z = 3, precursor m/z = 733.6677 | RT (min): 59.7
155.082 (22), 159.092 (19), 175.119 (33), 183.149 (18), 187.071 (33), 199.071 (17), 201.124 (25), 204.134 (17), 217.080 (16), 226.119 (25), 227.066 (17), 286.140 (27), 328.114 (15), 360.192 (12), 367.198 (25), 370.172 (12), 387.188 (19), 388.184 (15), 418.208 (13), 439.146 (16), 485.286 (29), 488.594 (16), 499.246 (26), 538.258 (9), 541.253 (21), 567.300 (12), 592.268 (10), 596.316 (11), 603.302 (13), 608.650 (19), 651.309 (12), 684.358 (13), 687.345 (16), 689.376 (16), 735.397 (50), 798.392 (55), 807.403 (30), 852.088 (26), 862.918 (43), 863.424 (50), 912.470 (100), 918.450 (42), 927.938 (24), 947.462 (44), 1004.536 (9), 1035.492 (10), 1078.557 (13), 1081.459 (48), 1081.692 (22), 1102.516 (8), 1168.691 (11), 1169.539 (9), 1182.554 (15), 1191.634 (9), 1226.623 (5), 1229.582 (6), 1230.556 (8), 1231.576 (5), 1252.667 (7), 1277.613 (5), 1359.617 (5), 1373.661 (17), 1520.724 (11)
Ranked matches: {"EDTEEYNLRDYFEKYGK": "very likely"}
Formula: C98H139N23O35
Theoretical neutral mass: 2197.9804 Da
Precursor mass error: +0.4 ppm
Share of listed intensity explained: 19%
Backbone bonds with an ion: 5 of 16
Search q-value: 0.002
Neutral mass: 2197.981 Da
Order not shown by the fragments: E1-E4, Y6-L8, R9-K14, G16-K17
Labelled peaks:
204.134: y2
217.080: a2
227.066: b2-H2O
328.114: b3-H2O
367.198: y3
603.302: y9^2+
798.392: y12^2+
862.918: y13^2+
863.424: y13^2+ isotope

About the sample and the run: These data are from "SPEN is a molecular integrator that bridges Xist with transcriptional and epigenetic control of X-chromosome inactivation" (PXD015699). The sample was taken from Mus musculus. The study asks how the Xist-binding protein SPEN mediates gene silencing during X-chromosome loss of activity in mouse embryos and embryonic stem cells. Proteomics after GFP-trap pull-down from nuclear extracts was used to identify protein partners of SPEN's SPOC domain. Sample details: material: nuclear extract; extract: GFP-trap immunoprecipitate. Proteolysis was carried out with trypsin. Data were collected with HCD fragmentation on Q Exactive HF-X.